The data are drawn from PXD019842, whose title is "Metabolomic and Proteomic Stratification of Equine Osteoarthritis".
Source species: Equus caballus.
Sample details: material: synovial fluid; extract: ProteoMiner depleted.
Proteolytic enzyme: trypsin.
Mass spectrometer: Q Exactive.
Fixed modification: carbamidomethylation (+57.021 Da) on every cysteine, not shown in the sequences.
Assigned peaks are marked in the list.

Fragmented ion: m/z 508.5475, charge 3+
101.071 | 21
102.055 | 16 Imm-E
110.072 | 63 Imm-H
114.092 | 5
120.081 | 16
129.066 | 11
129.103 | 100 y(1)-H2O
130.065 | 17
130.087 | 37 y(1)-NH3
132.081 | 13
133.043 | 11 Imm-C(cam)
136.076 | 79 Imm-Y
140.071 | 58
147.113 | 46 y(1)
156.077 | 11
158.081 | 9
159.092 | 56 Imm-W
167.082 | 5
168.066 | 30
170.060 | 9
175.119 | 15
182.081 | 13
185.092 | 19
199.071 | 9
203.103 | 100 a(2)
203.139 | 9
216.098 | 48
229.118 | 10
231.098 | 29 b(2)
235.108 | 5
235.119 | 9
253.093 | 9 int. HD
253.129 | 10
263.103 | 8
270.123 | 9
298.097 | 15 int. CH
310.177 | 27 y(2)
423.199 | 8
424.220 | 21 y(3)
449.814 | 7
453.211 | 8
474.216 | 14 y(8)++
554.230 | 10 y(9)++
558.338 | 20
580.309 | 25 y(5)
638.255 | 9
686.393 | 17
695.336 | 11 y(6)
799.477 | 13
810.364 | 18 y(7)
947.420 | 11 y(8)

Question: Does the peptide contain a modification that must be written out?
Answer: The answer is yes: deamidation on N7.

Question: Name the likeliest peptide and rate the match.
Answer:
1) TEWCHDN(+0.98)GVNYK | high

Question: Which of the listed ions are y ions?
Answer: y1, y2, y3, y5, y6, y7, y8 and y9.